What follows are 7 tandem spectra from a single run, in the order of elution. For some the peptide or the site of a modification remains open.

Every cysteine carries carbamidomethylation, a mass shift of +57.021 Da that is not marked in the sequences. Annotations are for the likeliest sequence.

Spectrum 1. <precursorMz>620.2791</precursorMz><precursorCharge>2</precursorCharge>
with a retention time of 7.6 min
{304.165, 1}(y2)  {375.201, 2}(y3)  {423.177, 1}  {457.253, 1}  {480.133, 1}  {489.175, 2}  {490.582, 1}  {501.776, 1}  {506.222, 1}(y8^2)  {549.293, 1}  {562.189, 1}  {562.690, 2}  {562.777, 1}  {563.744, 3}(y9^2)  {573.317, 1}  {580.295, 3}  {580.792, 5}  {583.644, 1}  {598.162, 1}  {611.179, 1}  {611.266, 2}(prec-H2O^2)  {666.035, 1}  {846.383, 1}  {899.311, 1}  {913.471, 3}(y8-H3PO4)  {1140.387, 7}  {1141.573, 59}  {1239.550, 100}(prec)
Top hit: LDNARQS[Phospho]AER - 0.90
Monoisotopic mass: 1238.5405 Da | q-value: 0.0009 | Protein: Prelamin-A/C (LMNA, P02545) | Protein's organism: Homo sapiens

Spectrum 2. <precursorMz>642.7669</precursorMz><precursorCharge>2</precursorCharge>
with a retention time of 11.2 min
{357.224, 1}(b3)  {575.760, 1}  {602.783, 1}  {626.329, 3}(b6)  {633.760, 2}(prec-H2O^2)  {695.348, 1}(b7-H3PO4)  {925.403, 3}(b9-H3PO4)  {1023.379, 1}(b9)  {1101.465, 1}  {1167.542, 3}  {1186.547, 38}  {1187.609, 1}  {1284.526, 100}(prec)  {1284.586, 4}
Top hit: ISRPGDS[Phospho]DDSR - 0.90
Monoisotopic mass: 1283.5143 Da | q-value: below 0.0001 | Protein: Heterogeneous nuclear ribonucleoprotein L (HNRNPL, P14866) | Protein's organism: Homo sapiens

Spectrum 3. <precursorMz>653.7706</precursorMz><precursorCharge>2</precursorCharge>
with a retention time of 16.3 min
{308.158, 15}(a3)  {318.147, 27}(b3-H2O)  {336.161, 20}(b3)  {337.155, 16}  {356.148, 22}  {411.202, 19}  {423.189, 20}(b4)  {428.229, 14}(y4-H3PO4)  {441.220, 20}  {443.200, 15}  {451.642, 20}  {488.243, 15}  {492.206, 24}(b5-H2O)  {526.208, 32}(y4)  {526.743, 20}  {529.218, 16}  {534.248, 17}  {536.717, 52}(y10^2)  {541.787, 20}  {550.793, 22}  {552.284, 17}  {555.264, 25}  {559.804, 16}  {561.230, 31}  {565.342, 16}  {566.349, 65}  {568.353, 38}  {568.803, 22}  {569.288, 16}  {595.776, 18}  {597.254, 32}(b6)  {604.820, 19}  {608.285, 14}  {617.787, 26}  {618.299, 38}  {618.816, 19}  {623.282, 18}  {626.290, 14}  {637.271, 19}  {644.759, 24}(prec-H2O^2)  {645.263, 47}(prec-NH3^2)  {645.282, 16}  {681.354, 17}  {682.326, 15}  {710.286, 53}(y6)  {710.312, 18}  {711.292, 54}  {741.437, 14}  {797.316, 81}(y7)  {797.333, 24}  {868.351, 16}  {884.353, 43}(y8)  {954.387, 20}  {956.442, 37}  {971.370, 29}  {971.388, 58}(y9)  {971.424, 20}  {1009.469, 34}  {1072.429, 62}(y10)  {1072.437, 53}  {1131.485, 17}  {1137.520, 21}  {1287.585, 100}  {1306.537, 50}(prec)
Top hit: SFTSSSPSS[Phospho]PSR - 0.55; or SFTSSSPSSPS[Phospho]R - 0.40
Too few site-determining ions to place the modification firmly.
Protein: Sorbin and SH3 domain-containing protein 2 (SORBS2, O94875) | Protein's organism: Homo sapiens

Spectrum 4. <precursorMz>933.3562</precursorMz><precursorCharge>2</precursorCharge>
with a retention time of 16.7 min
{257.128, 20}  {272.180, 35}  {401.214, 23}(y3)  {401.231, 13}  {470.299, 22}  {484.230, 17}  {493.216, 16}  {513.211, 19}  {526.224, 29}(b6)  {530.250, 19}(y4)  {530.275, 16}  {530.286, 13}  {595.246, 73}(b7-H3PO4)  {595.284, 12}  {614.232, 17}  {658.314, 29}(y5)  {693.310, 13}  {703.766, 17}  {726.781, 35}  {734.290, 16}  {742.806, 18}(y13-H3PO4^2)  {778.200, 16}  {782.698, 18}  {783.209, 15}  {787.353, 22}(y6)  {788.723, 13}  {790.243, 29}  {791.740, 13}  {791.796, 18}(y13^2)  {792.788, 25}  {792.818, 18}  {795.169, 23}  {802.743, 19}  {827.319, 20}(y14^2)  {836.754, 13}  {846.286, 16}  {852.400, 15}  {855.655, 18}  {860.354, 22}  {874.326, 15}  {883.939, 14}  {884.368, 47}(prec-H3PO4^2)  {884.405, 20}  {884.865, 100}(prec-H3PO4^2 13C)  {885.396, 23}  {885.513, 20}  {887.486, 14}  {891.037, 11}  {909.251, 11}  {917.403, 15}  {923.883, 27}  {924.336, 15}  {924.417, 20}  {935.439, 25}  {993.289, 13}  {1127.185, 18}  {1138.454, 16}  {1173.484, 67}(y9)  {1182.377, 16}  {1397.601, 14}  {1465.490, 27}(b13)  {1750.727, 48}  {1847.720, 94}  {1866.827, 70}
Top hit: [Gln->pyro-Glu]-QTAGQGS[Phospho]PCEEQEEPR - 0.99
Monoisotopic mass: 1864.6935 Da | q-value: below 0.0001 | Protein: Histone-lysine N-methyltransferase 2D (KMT2D, O14686) | Protein's organism: Homo sapiens

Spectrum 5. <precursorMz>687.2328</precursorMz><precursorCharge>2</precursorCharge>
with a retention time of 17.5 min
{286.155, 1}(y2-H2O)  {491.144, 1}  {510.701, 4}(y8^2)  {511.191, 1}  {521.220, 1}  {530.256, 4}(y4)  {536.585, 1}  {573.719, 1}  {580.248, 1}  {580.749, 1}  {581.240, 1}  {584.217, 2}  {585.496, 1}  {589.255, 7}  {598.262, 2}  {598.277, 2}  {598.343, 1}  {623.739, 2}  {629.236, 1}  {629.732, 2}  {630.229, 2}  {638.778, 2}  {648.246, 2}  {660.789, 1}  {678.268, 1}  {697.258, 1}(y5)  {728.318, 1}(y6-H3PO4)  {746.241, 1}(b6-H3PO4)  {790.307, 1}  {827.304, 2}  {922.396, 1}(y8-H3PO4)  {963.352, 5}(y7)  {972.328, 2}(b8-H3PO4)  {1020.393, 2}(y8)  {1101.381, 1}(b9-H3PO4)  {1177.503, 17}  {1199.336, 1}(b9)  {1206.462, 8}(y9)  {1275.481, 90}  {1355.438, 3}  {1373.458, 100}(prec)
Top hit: S[Phospho]WGHES[Phospho]PEER - 0.90
Monoisotopic mass: 1372.4486 Da | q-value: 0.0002 | Protein: G patch domain-containing protein 8 (GPATCH8, Q9UKJ3) | Protein's organism: Homo sapiens

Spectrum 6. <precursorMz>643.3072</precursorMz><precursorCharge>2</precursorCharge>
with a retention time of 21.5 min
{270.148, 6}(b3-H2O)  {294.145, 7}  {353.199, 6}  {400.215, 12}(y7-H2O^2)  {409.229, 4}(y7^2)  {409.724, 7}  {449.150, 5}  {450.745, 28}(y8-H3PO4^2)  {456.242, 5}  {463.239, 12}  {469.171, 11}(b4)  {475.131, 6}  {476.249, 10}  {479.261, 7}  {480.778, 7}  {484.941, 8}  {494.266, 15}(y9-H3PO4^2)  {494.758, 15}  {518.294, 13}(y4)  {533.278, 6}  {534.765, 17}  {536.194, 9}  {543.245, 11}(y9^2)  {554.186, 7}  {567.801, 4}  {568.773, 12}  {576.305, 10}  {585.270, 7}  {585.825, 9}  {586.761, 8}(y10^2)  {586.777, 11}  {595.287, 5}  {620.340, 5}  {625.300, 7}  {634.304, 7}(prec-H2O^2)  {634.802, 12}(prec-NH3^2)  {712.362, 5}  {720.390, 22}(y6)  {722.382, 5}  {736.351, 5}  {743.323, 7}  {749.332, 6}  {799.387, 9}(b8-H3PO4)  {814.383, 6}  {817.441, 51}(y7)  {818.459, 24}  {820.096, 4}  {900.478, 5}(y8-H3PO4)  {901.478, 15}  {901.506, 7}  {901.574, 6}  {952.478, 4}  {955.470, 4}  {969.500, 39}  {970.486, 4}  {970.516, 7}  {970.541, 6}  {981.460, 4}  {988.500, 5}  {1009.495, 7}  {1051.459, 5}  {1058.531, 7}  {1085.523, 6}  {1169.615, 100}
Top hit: ISST[Phospho]PTTETIR - 0.95
Monoisotopic mass: 1284.5963 Da | Protein: ATPase family AAA domain-containing protein 5 (ATAD5, Q96QE3) | Protein's organism: Homo sapiens

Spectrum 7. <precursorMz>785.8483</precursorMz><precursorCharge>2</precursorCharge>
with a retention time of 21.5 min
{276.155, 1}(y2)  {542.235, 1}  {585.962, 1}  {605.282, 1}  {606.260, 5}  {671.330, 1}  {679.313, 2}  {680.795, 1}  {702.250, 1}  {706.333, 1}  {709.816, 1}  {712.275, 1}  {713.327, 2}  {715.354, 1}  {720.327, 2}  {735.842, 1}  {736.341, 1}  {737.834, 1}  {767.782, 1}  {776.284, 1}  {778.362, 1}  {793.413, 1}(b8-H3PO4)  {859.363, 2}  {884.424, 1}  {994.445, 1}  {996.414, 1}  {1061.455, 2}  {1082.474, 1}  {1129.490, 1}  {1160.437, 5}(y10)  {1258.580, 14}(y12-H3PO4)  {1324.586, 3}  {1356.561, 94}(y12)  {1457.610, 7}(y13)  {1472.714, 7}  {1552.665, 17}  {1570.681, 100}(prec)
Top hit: LTPVS[Phospho]PESSSTEEK - 0.40; or LTPVSPES[Phospho]SSTEEK - 0.15; or LTPVSPESSS[Phospho]TEEK - 0.15; or LTPVSPESS[Phospho]STEEK - 0.15; or another sequence or form - 0.15
Too few site-determining ions to place the modification firmly.
Protein: Sequestosome-1 (SQSTM1, Q13501) | Protein's organism: Homo sapiens

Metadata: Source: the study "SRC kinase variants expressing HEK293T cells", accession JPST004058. Sample from Homo sapiens. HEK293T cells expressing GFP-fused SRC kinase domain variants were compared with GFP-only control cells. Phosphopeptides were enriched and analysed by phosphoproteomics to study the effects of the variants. Experimental condition: strain: HEK293T; material: cell lysate; extract: TiO2 phosphopeptide enrichment; genotype: GFP only (control). Digestion: trypsin.